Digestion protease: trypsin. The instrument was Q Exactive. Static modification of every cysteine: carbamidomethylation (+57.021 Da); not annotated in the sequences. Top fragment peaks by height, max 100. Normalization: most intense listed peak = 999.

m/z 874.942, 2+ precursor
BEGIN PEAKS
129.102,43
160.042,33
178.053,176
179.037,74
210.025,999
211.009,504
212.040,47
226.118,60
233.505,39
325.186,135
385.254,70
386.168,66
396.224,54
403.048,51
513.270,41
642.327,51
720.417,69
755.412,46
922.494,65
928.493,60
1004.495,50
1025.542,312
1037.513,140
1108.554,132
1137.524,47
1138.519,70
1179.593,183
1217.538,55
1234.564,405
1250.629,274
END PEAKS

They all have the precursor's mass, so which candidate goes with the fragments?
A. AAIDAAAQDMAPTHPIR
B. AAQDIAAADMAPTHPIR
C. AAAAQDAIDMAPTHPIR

Best fit: B

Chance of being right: 99%
Annotation:
m/z 385.254: y3
m/z 386.168: b4
m/z 720.417: y6
m/z 922.494: y8
m/z 1037.513: y9
m/z 1108.554: y10
m/z 1179.593: y11
m/z 1250.629: y12